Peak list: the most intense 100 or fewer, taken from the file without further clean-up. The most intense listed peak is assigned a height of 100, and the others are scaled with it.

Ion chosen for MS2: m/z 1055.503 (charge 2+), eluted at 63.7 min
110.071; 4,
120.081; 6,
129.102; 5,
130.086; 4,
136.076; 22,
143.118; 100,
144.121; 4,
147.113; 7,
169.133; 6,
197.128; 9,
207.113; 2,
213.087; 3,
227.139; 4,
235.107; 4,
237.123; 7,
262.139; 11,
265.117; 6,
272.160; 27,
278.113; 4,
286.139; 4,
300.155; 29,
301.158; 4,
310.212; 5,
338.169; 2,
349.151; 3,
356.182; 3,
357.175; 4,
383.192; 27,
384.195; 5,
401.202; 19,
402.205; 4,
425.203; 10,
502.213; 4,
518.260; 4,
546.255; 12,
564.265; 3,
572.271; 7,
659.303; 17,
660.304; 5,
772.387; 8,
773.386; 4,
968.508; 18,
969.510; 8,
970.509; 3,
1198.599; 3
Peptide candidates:
#1 (cam)-LETYYNATEPVISFYDK, probability 70%
Neutral mass: 2108.991 Da
Ion assignments:
y1	147.113
y2	262.139
y3	425.203
y4	572.271
y5	659.303
y6	772.387
y8	968.508
y10	1198.599
b2	300.155
b3	401.202
b4	564.265
y1-H2O	129.102
y1-NH3	130.086
b3-H2O	383.192
b4-H2O	546.255
a1	143.118
a2	272.160
internal PV-CO	169.133
internal PV	197.128
internal SF-CO	207.113
internal SF	235.107
internal TY-CO	237.123
internal TY	265.117
internal YN	278.113
internal PVI	310.212
internal YNA	349.151
imm F	120.081
imm Y	136.076
a1 iso1	144.121
b2 iso1	301.158
b3-H2O iso1	384.195
b3 iso1	402.205
y5 iso1	660.304
y6 iso1	773.386
y8 iso1	969.510
y8 iso2	970.509

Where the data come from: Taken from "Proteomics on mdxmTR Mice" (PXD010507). Source organism: Mus musculus. Experimental condition: strain: mdxmTR; material: skeletal muscle. Enzymatic digestion was performed using trypsin. Spectra were acquired on Q Exactive.